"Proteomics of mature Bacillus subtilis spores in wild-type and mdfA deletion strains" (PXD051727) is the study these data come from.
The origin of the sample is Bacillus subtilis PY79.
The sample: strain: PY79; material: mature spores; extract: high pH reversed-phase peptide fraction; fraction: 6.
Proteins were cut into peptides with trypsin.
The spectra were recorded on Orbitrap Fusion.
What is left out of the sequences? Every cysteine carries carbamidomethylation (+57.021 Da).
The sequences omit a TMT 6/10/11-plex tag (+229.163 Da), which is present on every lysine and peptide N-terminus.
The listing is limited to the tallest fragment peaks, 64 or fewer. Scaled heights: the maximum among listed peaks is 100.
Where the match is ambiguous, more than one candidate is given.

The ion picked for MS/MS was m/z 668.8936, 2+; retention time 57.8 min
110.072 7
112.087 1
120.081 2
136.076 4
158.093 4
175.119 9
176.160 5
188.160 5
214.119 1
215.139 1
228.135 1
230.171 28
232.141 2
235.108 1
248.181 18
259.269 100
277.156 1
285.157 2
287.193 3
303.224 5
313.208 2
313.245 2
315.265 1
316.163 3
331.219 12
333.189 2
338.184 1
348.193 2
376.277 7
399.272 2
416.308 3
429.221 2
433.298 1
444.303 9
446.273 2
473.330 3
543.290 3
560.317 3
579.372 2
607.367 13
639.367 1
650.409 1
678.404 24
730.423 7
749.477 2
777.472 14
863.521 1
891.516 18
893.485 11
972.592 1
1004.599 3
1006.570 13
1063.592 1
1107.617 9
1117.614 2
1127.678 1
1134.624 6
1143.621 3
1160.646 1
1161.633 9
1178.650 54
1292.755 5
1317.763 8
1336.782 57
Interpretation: TLYAVNLTGR
Confidence: very high, 99%
Other possibilities: none
PTMs: only the fixed ones | Calculated mass: 1335.7713 Da | Intensity explained: 49% | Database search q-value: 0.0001 | Protein match: 2,3-diketo-5-methylthiopentyl-1-phosphate enolase (mtnW, O31666) | Residues whose order the peaks leave open: none
Peaks accounted for: 112.087 -> imm. R-NH3, 136.076 -> imm. Y, 158.093 -> y1-NH3, 175.119 -> y1, 230.171 -> whole tag, 232.141 -> y2, 285.157 -> internal-AVN, 303.224 -> a1, 316.163 -> y3-NH3, 331.219 -> b1, 333.189 -> y3, 348.193 -> internal-LYA, 416.308 -> a2, 444.303 -> b2, 446.273 -> y4, 543.290 -> y5-NH3, 560.317 -> y5, 579.372 -> a3, 607.367 -> b3, 650.409 -> a4, 678.404 -> b4, 730.423 -> y7, 749.477 -> a5, 777.472 -> b5, 863.521 -> a6, 891.516 -> b6, 893.485 -> y8, 1004.599 -> b7, 1006.570 -> y9, 1336.782 -> precursor